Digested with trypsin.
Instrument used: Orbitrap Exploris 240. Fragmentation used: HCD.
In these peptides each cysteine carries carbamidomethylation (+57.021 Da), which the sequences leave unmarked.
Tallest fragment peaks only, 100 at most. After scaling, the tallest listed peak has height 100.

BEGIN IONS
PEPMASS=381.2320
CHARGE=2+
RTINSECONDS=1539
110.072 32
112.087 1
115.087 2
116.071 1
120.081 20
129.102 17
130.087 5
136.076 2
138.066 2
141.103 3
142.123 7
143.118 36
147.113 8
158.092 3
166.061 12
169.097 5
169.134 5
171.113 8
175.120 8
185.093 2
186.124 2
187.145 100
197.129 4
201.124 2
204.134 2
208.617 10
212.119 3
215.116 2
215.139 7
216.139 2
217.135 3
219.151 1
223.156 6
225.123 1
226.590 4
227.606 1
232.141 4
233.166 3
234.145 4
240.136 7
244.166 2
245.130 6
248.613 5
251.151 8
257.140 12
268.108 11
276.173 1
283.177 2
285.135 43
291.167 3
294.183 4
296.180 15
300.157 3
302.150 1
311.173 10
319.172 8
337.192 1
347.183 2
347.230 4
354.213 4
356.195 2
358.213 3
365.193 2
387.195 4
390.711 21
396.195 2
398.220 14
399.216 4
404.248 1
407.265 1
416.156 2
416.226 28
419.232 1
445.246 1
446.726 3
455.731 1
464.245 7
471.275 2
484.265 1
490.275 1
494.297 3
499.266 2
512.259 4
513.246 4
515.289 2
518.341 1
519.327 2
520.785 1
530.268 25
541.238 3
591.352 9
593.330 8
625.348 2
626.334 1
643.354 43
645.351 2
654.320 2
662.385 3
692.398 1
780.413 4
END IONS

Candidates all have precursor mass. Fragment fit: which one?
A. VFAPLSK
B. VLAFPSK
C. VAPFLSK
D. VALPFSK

C, namely VAPFLSK. Tally of matched b and y ions: 4 for A, 3 for B, 8 for C and 6 for D.

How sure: confident, 99%
Labelled peaks: 120.081 [immonium F], 129.102 [y1-H2O], 130.087 [y1-NH3], 143.118 [a2], 147.113 [y1], 171.113 [b2], 234.145 [y2], 296.180 [y5++], 347.230 [y3], 494.297 [y4], 591.352 [y5], 662.385 [y6]